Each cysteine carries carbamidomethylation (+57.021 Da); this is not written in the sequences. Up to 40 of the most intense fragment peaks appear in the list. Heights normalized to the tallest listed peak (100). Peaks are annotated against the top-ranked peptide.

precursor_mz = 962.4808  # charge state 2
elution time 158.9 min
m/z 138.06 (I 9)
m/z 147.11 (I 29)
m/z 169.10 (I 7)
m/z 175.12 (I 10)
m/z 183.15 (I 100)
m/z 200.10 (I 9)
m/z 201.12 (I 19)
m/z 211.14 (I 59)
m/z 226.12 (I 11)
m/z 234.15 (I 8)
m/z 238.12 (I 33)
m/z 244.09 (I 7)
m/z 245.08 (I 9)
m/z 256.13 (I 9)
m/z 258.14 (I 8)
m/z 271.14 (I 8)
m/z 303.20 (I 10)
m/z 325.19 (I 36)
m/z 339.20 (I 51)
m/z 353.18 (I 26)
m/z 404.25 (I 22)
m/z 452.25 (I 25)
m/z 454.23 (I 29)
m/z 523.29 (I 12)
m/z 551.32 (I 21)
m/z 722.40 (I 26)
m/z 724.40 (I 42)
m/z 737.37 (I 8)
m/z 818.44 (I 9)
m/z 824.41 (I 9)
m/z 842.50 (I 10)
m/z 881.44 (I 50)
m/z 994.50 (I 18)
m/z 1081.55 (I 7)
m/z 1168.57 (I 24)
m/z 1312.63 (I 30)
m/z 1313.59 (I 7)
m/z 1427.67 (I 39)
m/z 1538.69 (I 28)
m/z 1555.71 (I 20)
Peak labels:
147.11,y1
238.12,b3-H2O
256.13,b3
258.14,int SLG
303.20,y3
339.20,int PIQ
404.25,y4
454.23,int PIQD
551.32,y5
737.37,y7
824.41,y8
881.44,y9
994.50,y10
1081.55,y11
1168.57,y12
1312.63,y14
1427.67,y15
1538.69,y16-NH3
1555.71,y16
Shortlist:
- GTPIQDGSSSLGSGEFTGVK, 0.99
Mods: none | Formula: C81H130N22O32 | Precursor mass error: +12.9 ppm | Share of listed intensity explained: 50% | Cleavages seen: 14 of 19 | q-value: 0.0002 | Protein: Epidermal growth factor receptor pathway substrate 15 like 1 (EPS15L1, A0ABI8AP85) | Protein positions: 443-462 | Measured neutral mass: 1922.947 Da | Residues whose order the peaks leave open: G1-P3, G7-S8, G14-E15, G18-V19

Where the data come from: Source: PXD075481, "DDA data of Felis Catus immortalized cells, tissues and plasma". The sample under study is from Felis catus. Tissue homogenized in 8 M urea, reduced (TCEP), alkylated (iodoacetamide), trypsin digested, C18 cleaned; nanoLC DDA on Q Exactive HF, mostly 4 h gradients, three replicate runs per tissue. The protease here was trypsin. The fragmentation method was HCD, and the measurements were made on Q Exactive HF.